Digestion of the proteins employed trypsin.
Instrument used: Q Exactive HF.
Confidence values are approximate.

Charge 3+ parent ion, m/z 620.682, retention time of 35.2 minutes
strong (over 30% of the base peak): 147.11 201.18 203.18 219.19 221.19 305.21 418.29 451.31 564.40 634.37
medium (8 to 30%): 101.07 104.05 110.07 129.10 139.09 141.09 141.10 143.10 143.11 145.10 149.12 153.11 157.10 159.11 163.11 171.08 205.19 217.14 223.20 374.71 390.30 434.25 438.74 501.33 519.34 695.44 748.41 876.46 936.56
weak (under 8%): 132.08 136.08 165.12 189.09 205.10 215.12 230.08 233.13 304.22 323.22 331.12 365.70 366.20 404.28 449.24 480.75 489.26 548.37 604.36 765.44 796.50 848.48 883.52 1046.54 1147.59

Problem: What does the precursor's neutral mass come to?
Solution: 1859.024 Da, where the mass equals 3 times (m/z − 1.00728).

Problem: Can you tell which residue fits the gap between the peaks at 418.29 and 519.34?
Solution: Gap 101.05: threonine (T), residue mass 101.05.

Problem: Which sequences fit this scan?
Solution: [iTRAQ8plex]-LTDNQTSTMIK[iTRAQ8plex]
Posterior probability: 0.99

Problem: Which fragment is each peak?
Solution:
| m/z | ion |
|---|---|
| 451.31 | y(1)+ |
| 418.29 | b(1)+ |
| 564.40 | y(2)+ |
| 634.37 | b(3)+ |
| 305.21 | tag ion |
| 748.41 | b(4)+ |
| 104.05 | immonium M |
| 519.34 | b(2)+ |
| 101.07 | immonium Q |
| 876.46 | b(5)+ |
| 695.44 | y(3)+ |
| 501.33 | b(2)-H2O+ |
| 390.30 | a(1)+ |
| 331.12 | int(TDN) |
| 883.52 | y(5)+ |
| 1046.54 | b(7)-H2O+ |
| 1147.59 | b(8)-H2O+ |
| 848.48 | a(5)+ |

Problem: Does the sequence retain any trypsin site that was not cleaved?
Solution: Zero.

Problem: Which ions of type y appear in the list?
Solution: y1, y2, y3 and y5.